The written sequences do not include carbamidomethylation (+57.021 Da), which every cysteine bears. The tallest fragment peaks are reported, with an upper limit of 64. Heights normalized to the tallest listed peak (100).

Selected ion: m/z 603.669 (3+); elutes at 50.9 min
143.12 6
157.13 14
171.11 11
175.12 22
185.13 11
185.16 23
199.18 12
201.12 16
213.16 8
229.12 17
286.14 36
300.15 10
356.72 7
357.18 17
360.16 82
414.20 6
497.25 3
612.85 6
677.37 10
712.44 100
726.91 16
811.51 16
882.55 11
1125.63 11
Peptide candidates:
1. GDLAVEVGN[Deamidated]AAVPALQKR: 95%
Backbone bonds with an ion: 9 of 17
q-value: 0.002
Observed mass: 1807.985 Da
Annotation:
  175.12 y1
  712.44 y6
  356.72 y6^2
  811.51 y7
  882.55 y8
  1125.63 y11
  612.85 y12^2
  677.37 y13^2
  726.91 y14^2
  286.14 b3
  357.18 b4
  143.12 int. AV-CO
  157.13 int. LA-CO
  171.11 int. AV
  185.13 int. LA
  201.12 int. DL-CO
  229.12 int. DL
  300.15 int. DLA

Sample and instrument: Digestion was done with trypsin. The instrument in this experiment was Q Exactive HF.